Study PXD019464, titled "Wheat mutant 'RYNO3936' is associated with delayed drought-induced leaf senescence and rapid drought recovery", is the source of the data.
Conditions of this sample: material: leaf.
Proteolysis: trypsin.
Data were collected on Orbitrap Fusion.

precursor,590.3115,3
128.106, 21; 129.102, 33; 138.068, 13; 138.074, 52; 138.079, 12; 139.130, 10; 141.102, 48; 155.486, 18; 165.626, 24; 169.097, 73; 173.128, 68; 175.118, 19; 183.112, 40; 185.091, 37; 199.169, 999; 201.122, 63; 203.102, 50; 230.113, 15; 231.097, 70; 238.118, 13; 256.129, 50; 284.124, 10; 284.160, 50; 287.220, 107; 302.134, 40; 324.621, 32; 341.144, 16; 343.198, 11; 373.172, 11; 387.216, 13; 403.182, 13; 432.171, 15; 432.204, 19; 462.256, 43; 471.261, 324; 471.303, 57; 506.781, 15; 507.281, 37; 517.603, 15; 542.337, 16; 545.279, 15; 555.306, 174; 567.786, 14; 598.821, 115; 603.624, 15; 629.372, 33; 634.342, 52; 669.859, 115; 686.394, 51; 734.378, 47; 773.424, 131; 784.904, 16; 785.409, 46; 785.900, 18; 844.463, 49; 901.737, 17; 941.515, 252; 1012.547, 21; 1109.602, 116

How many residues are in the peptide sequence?
It has 19 residues.

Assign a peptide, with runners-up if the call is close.
VTTEAASPAPASGSAPAKR
Estimated confidence: confident, 99%

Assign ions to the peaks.
y1 175.118; y4 471.303; y5 542.337; y6 629.372; y7 686.394; y8 773.424; y8(2+) 387.216; y9 844.463; y10 941.515; y10(2+) 471.261; y11 1012.547; y11(2+) 506.781; y12 1109.602; y12(2+) 555.306; y13(2+) 598.821; y14(2+) 634.342; y15(2+) 669.859; y16(2+) 734.378; y17(2+) 784.904; b2 201.122; y10-H2O(2+) 462.256; b2-H2O 183.112; b3-H2O 284.160; a2 173.128; PA-CO internal 141.102; PA internal 169.097; SP internal 185.091; TT internal 203.102; AAS internal 230.113; TE internal 231.097; ASP-H2O internal 238.118; ASP internal 256.129; TEA-H2O internal 284.124; TEA internal 302.134; TEAA internal 373.172; TTEA internal 403.182

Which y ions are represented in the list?
y1, y4, y5, y6, y7, y8, y9, y10, y11, y12, y13, y14, y15, y16 and y17.

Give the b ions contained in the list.
b2.

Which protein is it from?
HMG-I/Y protein HMGa (HMGa, A0A9R1KT80), residues 161 to 179.